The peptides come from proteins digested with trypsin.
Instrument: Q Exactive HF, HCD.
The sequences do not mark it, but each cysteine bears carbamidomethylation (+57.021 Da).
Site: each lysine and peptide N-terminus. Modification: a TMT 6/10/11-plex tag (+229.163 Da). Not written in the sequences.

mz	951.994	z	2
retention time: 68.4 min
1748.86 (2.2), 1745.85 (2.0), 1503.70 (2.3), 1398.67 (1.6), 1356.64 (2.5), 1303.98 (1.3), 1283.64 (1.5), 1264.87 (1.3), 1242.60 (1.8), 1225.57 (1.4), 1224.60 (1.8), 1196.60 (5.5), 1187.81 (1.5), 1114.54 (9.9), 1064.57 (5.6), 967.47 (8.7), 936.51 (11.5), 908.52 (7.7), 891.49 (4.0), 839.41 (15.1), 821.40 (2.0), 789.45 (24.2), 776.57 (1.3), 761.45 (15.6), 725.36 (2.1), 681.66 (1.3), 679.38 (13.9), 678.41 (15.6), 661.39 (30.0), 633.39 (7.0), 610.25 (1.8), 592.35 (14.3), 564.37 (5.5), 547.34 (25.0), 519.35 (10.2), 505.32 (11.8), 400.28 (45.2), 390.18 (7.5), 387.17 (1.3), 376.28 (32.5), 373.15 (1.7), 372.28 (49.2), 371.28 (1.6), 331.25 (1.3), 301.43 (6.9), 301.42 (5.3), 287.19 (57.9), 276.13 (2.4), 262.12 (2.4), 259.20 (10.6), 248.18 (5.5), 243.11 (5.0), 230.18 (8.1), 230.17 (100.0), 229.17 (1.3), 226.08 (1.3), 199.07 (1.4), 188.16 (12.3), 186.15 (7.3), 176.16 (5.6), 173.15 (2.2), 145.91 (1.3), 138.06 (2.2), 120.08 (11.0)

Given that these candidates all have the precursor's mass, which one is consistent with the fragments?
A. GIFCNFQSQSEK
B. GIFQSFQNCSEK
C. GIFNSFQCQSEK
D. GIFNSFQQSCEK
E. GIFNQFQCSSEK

E, i.e. GIFNQFQCSSEK.

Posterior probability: 99%
Assignments: 230.17 [tag ion], 287.19 [b(1)], 372.28 [a(2)], 400.28 [b(2)], 376.28 [y(1)], 661.39 [b(4)], 547.34 [b(3)], 789.45 [b(5)], 761.45 [a(5)], 839.41 [y(5)], 592.35 [y(3)], 679.38 [y(4)], 505.32 [y(2)], 936.51 [b(6)], 120.08 [Imm-F], 259.20 [a(1)], 519.35 [a(3)], 1114.54 [y(7)], 967.47 [y(6)], 908.52 [a(6)], 390.18 [FNQ internal], 633.39 [a(4)], 1064.57 [b(7)], 1196.60 [a(8)], 243.11 [NQ internal], 1356.64 [y(9)], 276.13 [QF internal], 262.12 [FN internal], 1503.70 [y(10)], 821.40 [y(5)-18], 1224.60 [b(8)], 1242.60 [y(8)], 1398.67 [b(10)], 1225.57 [y(8)-17]